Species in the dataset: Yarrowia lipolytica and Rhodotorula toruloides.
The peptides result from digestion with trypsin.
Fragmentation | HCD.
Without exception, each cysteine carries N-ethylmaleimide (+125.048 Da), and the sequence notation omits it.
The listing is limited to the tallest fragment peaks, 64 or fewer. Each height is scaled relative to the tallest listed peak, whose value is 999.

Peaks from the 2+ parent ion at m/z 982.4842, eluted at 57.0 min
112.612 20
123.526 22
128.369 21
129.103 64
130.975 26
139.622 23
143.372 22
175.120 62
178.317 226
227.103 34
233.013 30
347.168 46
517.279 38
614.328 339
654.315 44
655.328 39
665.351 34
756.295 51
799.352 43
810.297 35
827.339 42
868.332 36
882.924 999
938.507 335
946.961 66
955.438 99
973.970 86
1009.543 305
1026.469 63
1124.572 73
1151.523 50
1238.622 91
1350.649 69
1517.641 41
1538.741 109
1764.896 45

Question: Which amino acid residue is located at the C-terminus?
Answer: It is arginine (R).

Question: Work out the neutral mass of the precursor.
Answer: Computed: 1962.954 Da. Method: (m/z − 1.00728) × 2.

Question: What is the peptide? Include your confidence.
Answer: AKPEGGWNDAPNLPGLGDR
Estimated probability: 0.99

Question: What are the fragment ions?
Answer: y1 at 175.120 | int PE at 227.103 | y3 at 347.168 | y5 at 517.279 | y6 at 614.328 | y17^2 at 882.924 | y9 at 938.507 | y18^2 at 946.961 | b9 at 955.438 | parent-NH3^2 at 973.970 | y10 at 1009.543 | b10 at 1026.469 | y11 at 1124.572 | y12 at 1238.622 | b13 at 1350.649 | y15 at 1538.741

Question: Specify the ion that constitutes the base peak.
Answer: The ion observed at m/z 882.924 is y17^2. It represents the last 17 residues (PEGGWNDAPNLPGLGDR), charge 2+.

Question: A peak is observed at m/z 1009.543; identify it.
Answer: The identity of the m/z 1009.543 peak is y10: the last 10 residues (APNLPGLGDR), charge 1+.

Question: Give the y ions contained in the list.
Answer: y1, y3, y5, y6, y9, y10, y11, y12, y15, y17 and y18.